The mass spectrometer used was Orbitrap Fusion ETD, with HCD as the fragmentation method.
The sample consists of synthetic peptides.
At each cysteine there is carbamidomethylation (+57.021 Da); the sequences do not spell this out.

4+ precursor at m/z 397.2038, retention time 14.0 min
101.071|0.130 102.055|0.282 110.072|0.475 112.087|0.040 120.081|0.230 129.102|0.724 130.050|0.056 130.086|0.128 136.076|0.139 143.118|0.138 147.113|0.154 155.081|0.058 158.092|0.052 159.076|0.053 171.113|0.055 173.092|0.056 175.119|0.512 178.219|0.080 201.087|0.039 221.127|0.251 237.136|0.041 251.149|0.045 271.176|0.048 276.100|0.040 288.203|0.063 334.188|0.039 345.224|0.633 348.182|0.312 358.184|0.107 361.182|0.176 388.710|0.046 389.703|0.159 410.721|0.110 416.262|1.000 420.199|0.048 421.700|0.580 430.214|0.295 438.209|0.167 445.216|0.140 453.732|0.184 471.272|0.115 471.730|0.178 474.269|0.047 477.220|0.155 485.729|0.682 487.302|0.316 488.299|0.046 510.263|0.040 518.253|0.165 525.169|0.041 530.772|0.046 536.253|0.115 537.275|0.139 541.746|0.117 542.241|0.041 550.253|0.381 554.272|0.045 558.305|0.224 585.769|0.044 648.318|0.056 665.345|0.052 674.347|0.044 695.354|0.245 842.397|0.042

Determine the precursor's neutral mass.
It comes to 1584.786 Da, via (m/z − 1.00728) × 4.

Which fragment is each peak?
y1 +R: 175.119
y2 +I: 288.203
y3 +G: 345.224
y4 +A: 416.262
y5 +A: 487.302
b3 +RSN: 358.184
b4 +S: 445.216
b5 +L: 558.305
b6 +H: 695.354
b6²⁺: 348.182
b7 +M[Oxidation]: 842.397
b7²⁺: 421.700
b8²⁺ +Q: 485.729
b9²⁺ +E: 550.253
b10²⁺ +A: 585.769
y1-NH3: 158.092
y2-NH3: 271.176
b9-NH3²⁺: 541.746
int. GI-CO: 143.118
int. GI: 171.113
int. EA-CO: 173.092
int. EA: 201.087
int. LH: 251.149
int. M[Oxidation]Q: 276.100
Imm-Q: 101.071
Imm-E: 102.055
Imm-H: 110.072
Imm-R-NH3: 112.087
y5 iso1: 488.299
b9-NH3²⁺ iso1: 542.241

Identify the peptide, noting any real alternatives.
RSNSLHM[Oxidation]QEAAGIR
Conf.: very strong

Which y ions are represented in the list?
y1, y2, y3, y4 and y5.

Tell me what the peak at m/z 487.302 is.
Peak at m/z 487.302, assigned y5: the last 5 residues (AAGIR), charge 1+.